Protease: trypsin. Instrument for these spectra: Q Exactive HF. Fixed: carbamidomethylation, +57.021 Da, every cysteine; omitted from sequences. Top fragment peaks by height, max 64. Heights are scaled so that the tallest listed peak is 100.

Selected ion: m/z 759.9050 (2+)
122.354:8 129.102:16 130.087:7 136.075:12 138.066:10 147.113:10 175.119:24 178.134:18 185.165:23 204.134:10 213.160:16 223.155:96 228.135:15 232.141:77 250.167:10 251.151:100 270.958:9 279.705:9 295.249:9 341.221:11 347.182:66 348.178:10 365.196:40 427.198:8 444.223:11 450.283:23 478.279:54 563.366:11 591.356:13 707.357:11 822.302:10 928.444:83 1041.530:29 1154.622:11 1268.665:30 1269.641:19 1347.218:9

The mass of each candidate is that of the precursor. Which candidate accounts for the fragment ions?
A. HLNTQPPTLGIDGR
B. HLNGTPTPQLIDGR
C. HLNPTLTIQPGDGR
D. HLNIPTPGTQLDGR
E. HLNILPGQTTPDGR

Answer: E

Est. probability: 0.99
Assigned peaks:
- 175.119: y1
- 223.155: a2
- 228.135: int(LN)
- 232.141: y2
- 251.151: b2
- 341.221: int(LNI)
- 347.182: b3-18
- 365.196: b3
- 427.198: y4-17
- 444.223: y4
- 450.283: a4
- 478.279: b4
- 563.366: a5
- 591.356: b5
- 928.444: y9
- 1041.530: y10
- 1154.622: y11
- 1268.665: y12